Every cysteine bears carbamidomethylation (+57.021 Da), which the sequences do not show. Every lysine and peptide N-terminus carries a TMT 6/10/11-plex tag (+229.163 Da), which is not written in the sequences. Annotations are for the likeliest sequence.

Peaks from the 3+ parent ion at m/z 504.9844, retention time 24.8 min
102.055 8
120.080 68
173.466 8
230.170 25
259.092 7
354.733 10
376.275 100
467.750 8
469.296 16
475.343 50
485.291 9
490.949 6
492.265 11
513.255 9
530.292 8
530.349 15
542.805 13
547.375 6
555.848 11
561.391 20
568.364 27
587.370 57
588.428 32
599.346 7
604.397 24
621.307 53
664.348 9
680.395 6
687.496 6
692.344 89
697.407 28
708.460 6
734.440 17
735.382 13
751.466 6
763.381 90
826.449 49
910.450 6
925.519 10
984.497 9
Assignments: y1 +K at 376.28, y2 +V at 475.34, y3 +L at 588.43, y4 +V at 687.50, b3 +APA at 469.30, b4 +V at 568.36, b5 +E at 697.41, b6 +E at 826.45, b7 +V at 925.52, immonium E at 102.06, cleaved tag at 230.17
Match: APAVEEVLVK
Confidence: near certain, 99%
Matched intensity: 37% | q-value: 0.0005 | Protein's organism: Chaetomium thermophilum | Measured neutral mass: 1511.931 Da | Order not fixed by the main ion series: A1-A3

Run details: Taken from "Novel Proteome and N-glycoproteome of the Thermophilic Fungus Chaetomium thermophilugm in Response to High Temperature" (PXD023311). Taxonomy: Thermochaetoides thermophila. Sample details: strain: CGMCC 3.17990; material: mycelium; medium: CCM medium; time: 3 days growth; temperature: 30, 50 and 55 °C mixed in one TMT set; fraction: 18. The protease here was trypsin. Acquisition: HCD on Q Exactive Plus.